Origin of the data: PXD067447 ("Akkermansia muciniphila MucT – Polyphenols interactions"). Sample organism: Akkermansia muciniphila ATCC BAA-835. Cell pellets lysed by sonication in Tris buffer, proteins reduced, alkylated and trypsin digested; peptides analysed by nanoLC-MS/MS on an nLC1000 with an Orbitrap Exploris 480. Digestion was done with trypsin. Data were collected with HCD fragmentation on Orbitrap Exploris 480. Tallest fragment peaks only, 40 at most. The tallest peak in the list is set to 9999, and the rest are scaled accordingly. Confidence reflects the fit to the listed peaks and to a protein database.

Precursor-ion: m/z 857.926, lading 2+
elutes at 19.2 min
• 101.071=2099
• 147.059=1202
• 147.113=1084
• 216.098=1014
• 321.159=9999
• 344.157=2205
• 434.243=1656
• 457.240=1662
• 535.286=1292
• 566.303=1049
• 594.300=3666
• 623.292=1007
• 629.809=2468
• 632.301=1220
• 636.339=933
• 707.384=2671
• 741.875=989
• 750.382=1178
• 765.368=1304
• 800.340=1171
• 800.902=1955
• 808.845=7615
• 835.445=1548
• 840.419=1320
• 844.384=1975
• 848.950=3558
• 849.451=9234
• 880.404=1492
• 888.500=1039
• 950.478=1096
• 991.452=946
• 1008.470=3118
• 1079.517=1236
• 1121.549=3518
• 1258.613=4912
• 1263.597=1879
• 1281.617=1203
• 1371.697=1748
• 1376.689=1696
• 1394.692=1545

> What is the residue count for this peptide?
Length: 14 residues.

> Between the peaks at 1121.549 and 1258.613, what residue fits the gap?
The observed gap, 137.064, agrees with the residue mass of histidine (H), 137.059.

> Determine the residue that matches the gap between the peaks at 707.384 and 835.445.
Spacing 128.061 -> glutamine (Q), residue mass 128.059.

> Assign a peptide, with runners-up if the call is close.
1. NTQLHLQDETTIC(pam)K, 90%

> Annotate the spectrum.
101.071 imm. Q, 147.113 y1, 216.098 b2, 321.159 y2, 344.157 b3, 434.243 y3, 457.240 b4, 535.286 y4, 566.303 a5, 594.300 b5, 629.809 y10^2+, 632.301 b11-H2O^2+, 636.339 y5, 707.384 b6, 741.875 y12-NH3^2+, 750.382 y12^2+, 800.902 y13^2+, 835.445 b7, 880.404 y7, 950.478 b8, 991.452 y8-NH3, 1008.470 y8, 1079.517 b9, 1121.549 y9, 1258.613 y10, 1263.597 b11-H2O, 1281.617 b11, 1371.697 y11, 1376.689 b12-H2O, 1394.692 b12

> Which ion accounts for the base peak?
m/z 321.159 corresponds to y2, i.e. the last 2 residues (CK), charge 1+.